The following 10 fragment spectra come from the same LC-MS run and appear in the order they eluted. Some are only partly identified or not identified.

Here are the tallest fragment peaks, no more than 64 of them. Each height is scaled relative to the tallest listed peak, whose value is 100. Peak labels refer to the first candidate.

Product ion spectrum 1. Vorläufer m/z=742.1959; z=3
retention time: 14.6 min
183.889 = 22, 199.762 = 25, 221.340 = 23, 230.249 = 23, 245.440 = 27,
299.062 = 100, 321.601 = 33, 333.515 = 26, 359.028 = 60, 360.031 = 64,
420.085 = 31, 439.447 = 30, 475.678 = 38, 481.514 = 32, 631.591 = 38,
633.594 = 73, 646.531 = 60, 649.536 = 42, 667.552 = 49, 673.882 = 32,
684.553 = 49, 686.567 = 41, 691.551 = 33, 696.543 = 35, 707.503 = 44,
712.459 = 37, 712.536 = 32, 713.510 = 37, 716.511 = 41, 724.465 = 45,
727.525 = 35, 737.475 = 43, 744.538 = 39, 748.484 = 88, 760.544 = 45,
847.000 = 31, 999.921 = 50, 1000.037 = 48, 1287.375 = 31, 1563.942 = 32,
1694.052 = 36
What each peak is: none
Candidate peptides: no confident match
Neutral mass: 2223.566 Da

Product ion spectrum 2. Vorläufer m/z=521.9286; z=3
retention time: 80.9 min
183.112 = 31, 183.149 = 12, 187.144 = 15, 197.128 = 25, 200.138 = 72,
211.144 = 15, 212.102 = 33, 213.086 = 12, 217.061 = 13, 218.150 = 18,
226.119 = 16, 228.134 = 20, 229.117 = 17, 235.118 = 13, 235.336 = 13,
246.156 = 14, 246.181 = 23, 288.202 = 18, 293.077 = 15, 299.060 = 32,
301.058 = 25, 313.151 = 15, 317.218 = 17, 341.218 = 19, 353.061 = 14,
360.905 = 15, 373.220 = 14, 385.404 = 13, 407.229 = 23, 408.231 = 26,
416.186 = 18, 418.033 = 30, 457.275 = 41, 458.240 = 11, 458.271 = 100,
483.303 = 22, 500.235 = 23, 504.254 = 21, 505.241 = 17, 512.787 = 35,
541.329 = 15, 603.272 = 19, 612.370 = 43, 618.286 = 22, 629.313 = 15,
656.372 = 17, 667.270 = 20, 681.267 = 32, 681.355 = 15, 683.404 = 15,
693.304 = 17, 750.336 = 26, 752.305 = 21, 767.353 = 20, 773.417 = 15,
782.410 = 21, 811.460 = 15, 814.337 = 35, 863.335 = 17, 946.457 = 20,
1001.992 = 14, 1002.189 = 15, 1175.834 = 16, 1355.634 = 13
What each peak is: none
Candidate peptides: no confident match
Neutral mass: 1562.764 Da

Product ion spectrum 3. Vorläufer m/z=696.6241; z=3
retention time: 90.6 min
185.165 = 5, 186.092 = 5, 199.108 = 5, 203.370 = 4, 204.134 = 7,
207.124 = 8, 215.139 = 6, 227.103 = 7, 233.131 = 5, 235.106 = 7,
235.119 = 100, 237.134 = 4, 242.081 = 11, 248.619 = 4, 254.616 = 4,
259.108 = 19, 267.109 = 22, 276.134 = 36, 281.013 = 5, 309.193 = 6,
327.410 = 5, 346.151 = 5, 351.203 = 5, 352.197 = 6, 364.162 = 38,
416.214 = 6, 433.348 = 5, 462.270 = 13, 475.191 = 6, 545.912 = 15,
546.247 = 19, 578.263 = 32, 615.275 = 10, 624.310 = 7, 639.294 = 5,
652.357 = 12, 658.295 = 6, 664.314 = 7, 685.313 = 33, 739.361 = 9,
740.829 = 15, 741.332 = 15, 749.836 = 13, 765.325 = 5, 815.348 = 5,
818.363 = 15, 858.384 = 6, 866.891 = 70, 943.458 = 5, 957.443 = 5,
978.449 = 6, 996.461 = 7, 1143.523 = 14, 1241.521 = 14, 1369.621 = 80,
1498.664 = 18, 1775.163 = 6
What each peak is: none
Candidate peptides: no peptide assigned
Neutral mass: 2086.850 Da

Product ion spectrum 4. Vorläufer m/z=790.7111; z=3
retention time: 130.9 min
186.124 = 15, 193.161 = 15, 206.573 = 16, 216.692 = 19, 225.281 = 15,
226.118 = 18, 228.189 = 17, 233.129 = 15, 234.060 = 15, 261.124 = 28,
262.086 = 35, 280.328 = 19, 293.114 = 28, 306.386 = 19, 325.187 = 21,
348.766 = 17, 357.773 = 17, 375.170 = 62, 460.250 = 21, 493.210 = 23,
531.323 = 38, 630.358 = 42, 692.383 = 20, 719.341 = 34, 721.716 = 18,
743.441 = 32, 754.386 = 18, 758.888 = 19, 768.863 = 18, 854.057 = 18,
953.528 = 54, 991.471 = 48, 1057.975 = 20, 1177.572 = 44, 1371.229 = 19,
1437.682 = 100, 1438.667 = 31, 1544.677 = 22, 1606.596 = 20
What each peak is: y6 at 630.358 | y7 at 743.441 | y14 at 1438.667 | y4 at 460.250
Candidate peptides: {"AAYESLSLPAGESM[Oxidation]GM[Oxidation]LGLGVER": "possible, 60%", "another sequence or form": "possible, 40%"}
Neutral mass: 2369.111 Da
Probably mixed in: M[Oxidation]NIYIGNLPYSVTDEDLRDK, 3+, precursor 791.39. Ions: b2 at 262.086 | b3 at 375.170 | y4 at 531.323 | y8 at 991.471 | y10 at 1177.572 | y12 at 1437.682

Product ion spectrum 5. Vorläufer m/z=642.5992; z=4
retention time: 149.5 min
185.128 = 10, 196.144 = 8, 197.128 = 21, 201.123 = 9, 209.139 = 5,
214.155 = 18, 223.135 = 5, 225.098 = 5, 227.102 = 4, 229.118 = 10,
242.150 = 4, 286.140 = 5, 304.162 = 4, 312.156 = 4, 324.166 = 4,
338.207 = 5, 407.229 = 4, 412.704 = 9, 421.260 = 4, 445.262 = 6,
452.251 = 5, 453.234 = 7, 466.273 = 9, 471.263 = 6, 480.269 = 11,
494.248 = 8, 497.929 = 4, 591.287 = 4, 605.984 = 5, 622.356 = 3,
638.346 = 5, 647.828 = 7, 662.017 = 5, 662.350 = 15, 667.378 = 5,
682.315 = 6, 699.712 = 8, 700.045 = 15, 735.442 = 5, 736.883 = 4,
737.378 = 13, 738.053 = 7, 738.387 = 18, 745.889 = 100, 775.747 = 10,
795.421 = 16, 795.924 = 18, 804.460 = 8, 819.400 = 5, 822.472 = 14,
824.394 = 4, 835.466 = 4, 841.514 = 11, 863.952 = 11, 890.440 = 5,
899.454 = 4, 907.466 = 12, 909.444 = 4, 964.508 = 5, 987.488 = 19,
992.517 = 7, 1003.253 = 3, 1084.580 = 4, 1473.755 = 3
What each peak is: none
Candidate peptides: no confident match
Neutral mass: 2566.368 Da

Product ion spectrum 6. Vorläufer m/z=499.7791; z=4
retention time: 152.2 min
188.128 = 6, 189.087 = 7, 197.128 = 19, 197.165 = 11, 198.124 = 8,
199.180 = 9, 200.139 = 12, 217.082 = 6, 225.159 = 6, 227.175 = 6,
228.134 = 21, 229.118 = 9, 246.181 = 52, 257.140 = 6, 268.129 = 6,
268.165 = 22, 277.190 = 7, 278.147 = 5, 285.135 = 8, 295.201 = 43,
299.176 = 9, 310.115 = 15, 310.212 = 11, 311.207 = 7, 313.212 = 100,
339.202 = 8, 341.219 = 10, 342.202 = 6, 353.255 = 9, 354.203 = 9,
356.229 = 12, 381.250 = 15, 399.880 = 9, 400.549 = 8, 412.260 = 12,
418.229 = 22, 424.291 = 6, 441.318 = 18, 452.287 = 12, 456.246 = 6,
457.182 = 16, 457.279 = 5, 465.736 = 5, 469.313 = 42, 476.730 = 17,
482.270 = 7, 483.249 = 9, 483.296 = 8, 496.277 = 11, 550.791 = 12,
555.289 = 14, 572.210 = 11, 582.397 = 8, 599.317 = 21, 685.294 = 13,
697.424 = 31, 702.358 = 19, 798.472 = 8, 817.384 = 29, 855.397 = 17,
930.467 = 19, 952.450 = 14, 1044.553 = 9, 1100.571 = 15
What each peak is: none
Candidate peptides: no confident match
Neutral mass: 1995.087 Da
Some peaks fit a peptide that may have been co-isolated: KINIIDTPGLLDFHGDVK, 4+, precursor 499.53. Ions: y2 at 246.181 | b3 at 356.229 | y4 at 418.229 | b4 at 469.313 | y5 at 555.289 | b5 at 582.397 | b6 at 697.424 | y6 at 702.358 | b7 at 798.472 | y7 at 817.384 | y8 at 930.467 | y10 at 1100.571

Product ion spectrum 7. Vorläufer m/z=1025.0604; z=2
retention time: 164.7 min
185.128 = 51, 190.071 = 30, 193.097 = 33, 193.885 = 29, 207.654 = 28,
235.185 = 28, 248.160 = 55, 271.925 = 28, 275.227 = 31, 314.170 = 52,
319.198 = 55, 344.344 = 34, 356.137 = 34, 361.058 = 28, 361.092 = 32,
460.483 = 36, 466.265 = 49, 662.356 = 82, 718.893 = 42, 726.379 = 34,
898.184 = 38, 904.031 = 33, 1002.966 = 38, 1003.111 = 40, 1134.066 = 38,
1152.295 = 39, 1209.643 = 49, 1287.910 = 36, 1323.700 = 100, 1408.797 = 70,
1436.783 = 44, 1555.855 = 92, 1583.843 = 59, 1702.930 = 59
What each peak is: none
Candidate peptides: unassigned
Neutral mass: 2048.106 Da

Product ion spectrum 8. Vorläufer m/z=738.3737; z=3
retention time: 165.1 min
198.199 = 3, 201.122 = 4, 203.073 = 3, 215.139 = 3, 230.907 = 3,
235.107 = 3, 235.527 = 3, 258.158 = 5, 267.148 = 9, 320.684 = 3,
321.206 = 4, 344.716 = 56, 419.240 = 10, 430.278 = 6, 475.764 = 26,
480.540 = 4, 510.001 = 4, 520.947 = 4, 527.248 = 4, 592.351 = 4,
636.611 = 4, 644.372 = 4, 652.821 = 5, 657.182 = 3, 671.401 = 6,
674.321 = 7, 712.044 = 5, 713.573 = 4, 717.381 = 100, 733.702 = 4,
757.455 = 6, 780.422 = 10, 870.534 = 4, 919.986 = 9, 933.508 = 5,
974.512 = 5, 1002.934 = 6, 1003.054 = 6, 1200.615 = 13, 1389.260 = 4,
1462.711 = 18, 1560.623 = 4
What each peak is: none
Candidate peptides: unidentified
Neutral mass: 2212.099 Da

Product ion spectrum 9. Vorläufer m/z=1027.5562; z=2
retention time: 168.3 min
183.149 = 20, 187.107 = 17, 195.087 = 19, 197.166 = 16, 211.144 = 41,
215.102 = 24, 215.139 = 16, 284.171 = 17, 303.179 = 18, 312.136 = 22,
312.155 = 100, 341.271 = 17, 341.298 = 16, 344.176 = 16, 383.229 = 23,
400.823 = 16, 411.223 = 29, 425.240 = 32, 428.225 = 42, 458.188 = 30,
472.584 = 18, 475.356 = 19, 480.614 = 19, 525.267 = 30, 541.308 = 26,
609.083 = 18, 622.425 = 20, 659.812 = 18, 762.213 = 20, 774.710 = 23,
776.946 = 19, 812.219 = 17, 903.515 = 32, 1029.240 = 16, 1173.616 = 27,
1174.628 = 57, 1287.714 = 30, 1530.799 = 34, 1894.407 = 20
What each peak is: none
Candidate peptides: no peptide assigned
Neutral mass: 2053.098 Da

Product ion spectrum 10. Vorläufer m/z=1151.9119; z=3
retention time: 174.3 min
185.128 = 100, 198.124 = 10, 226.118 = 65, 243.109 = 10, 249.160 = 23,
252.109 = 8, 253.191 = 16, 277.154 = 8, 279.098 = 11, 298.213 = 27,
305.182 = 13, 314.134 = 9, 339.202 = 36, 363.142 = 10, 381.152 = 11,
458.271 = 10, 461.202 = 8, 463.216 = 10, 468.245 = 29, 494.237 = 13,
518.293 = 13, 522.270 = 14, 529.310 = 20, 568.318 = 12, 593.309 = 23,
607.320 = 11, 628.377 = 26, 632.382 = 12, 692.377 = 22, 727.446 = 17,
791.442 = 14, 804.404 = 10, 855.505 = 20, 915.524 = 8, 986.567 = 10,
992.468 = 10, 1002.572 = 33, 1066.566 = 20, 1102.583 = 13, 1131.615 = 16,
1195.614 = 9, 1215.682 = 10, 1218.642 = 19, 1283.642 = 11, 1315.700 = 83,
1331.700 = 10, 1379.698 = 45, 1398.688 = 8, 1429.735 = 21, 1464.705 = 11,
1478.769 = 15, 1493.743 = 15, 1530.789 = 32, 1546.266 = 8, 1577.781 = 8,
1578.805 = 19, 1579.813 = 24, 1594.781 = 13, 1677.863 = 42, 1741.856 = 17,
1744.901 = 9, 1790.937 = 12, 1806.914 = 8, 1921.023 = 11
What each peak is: none
Candidate peptides: unknown
Neutral mass: 3452.714 Da

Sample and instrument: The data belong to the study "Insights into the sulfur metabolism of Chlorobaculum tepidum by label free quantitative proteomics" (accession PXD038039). organism=Chlorobaculum tepidum TLS. Experimental condition: material: whole cell lysate; time: 40 hours post incubation. The digestion used trypsin. MS2 fragmentation method: HCD.